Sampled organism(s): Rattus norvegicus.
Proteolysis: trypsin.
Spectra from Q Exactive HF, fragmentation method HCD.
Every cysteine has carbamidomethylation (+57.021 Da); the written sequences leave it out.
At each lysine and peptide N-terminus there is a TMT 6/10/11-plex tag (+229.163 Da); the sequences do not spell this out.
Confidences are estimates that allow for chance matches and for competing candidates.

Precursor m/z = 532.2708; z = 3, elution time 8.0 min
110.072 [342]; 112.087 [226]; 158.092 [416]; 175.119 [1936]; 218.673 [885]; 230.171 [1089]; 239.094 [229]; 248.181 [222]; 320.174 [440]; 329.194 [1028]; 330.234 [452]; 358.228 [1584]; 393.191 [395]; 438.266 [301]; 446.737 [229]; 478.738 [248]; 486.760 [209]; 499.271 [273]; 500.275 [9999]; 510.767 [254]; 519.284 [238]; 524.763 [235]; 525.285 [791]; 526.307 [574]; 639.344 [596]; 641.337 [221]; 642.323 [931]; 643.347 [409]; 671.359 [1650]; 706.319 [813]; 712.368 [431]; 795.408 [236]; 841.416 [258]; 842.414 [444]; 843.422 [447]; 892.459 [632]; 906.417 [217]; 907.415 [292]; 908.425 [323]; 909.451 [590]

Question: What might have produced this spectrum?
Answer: AHSNPM(ox)ADHTLR
Confidence: near certain, 99%

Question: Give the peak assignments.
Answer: 175.119: y_1, 526.307: y_4, 641.337: y_5, 712.368: y_6, 478.738: y_8^2, 438.266: b_2, 639.344: b_4, 320.174: b_4^2, 158.092: y_1-17, 795.408: y_7-64, 892.459: y_8-64, 446.737: y_8-64^2, 110.072: imm. H, 112.087: imm. R-17, 230.171: tag ion

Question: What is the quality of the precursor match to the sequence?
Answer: The computed m/z is 532.2701; the error is therefore +1.3 ppm.

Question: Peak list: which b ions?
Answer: b2 and b4.